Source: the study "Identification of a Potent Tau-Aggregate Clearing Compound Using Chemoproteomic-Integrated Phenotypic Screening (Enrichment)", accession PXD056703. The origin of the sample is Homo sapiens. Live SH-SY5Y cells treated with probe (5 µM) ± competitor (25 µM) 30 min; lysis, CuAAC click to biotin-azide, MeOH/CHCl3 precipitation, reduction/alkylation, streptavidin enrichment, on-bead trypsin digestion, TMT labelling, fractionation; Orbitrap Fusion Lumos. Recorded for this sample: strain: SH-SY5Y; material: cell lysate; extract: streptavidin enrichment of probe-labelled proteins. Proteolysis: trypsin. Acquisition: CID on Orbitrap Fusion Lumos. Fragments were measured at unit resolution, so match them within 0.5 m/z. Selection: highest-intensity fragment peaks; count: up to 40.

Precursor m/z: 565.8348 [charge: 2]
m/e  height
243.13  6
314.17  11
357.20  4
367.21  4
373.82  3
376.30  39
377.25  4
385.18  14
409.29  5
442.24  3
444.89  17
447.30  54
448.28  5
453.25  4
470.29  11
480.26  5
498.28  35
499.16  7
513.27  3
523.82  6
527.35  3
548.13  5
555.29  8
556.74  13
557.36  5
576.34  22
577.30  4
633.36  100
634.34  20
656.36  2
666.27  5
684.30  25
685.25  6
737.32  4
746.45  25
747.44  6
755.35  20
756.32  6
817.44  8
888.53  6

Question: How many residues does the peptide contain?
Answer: The peptide has 9 residues.

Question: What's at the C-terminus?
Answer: Residue: lysine (K).

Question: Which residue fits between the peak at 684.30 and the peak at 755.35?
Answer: Difference 71.05, in line with alanine (A) (residue mass 71.04).

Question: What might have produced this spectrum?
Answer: LEAALGEAK(tmt) [very strong, 99%]

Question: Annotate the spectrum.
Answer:
  633.36 y4
  447.30 y2
  376.30 y1
  498.28 b5
  746.45 y5
  684.30 b7
  576.34 y3
  755.35 b8
  634.34 y4 M+1
  444.89 y7++
  385.18 b4
  556.74 p-H2O++
  314.17 b3
  470.29 a5
  555.29 b6
  817.44 y6
  499.16 b5 M+1
  747.44 y5 M+1
  243.13 b2
  756.32 b8 M+1
  888.53 y7
  685.25 b7 M+1
  409.29 y6++
  480.26 b5-H2O
  448.28 y2 M+1
  666.27 b7-H2O
  367.21 b4-H2O
  737.32 b8-H2O
  357.20 a4
  577.30 y3 M+1
  377.25 y1 M+1
  373.82 y5++
  527.35 a6
  656.36 a7

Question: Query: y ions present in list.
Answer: y1, y2, y3, y4, y5, y6 and y7.

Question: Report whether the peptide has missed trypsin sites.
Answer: None were missed.

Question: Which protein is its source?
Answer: Prelamin-A/C (LMNA, P02545), residues 172 to 180.

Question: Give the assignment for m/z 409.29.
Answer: m/z 409.29 is identified as y6++, representing the last 6 residues (ALGEAK), charge 2+.